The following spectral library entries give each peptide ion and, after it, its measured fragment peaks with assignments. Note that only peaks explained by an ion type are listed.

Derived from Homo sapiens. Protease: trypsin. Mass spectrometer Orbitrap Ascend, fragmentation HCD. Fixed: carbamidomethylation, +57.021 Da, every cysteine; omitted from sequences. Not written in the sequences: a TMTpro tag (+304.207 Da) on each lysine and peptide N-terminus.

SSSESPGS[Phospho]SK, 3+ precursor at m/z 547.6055
155.081 13 internal PG
305.214 8 intact tag
322.079 5 internal PGS[Phospho]
332.701 12 y_4-H3PO4^2
381.227 81 y_5-H3PO4^2
392.246 8 b_1
430.215 50 y_5^2
451.319 26 y_1
461.268 15 b_2-H2O
479.278 11 b_2
538.351 21 y_2
566.310 23 b_3
607.373 20 y_3-H3PO4
664.394 55 y_4-H3PO4
667.358 14 a_4
695.353 68 b_4
754.389 19 a_5
761.447 20 y_5-H3PO4
764.374 22 b_5-H2O
782.384 100 b_5
ID confidence: fairly confident

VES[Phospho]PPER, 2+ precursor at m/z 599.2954
158.092 1 y_1-NH3
175.119 11 y_1
305.214 2 intact tag
376.287 2 a_1
384.187 2 y_3-NH3
404.282 6 b_1
480.256 3 y_4-H2O
481.240 3 y_4-NH3
498.266 53 y_4
533.325 4 b_2
550.306 100 p-H3PO4^2
567.288 2 y_5-H3PO4
590.290 1 p-H2O^2
602.347 37 b_3-H3PO4
696.331 2 y_6-H3PO4
699.400 2 b_4-H3PO4
925.498 4 b_6-H3PO4
ID confidence: confident

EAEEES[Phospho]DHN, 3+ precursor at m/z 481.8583
201.087 6 internal AE
253.094 6 y_2-NH3
270.120 19 y_2
305.215 15 intact tag
385.148 4 y_3
406.263 12 a_1
434.258 100 b_1
454.169 19 y_4-H3PO4
477.300 12 a_2
487.285 10 b_2-H2O
505.295 89 b_2
552.146 7 y_4
583.212 19 y_5-H3PO4
606.343 10 a_3
634.338 51 b_3
712.254 13 y_6-H3PO4
763.381 12 b_4
792.221 8 y_6-H2O
ID confidence: confident